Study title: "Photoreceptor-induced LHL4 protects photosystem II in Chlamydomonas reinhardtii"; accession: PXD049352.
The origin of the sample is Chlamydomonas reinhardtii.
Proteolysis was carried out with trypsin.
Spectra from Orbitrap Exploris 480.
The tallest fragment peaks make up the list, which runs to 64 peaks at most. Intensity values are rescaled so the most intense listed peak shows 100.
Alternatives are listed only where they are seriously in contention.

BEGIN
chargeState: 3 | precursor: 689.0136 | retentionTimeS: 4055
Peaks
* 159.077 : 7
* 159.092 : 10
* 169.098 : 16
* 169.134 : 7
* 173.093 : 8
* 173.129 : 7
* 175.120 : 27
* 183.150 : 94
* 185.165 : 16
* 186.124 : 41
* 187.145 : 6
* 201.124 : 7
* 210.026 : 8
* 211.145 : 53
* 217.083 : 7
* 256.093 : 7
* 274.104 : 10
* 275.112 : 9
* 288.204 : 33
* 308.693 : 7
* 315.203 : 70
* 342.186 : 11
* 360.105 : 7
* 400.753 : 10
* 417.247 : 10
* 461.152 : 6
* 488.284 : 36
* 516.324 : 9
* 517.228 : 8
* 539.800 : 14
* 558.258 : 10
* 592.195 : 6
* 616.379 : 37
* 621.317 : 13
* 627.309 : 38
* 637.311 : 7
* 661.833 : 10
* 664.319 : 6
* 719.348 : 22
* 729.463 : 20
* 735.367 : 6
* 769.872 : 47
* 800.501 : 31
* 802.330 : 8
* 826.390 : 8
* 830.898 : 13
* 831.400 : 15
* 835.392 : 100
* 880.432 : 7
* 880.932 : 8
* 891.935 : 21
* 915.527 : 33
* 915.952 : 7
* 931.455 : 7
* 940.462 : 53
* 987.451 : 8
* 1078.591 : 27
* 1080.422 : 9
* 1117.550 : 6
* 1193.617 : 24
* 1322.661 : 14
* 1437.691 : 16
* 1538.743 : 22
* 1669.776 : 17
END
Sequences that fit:
1) GKPIMTDEDYDALKAELR (99%)
Mods: none | Precursor mass error: -0.4 ppm | Bond coverage: 16 of 17 | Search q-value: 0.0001 | Source protein: Uncharacterized protein (CHLRE_07g340200v5, A8ITK6) | Residues: 137-154 | Taxon: Chlamydomonas reinhardtii | Neutral mass: 2064.019 Da
Labelled peaks:
y1: 175.120
y2: 288.204
y3: 417.247
y4: 488.284
y5: 616.379
y5 2+: 308.693
y6: 729.463
y7: 800.501
y7 2+: 400.753
y8: 915.527
y9: 1078.591
y9 2+: 539.800
y10: 1193.617
y11: 1322.661
y11 2+: 661.833
y12: 1437.691
y12 2+: 719.348
y13: 1538.743
y13 2+: 769.872
y14: 1669.776
y14 2+: 835.392
y15 2+: 891.935
y16 2+: 940.462
y16 3+: 627.309
b2: 186.124
b9: 987.451
y14-H2O 2+: 826.390
y16-H2O 2+: 931.455
b2-NH3: 169.098
int PI-CO: 183.150
int PI: 211.145
int TD: 217.083
int PIM: 342.186
int DED: 360.105
int TDED: 461.152
int PIMTD: 558.258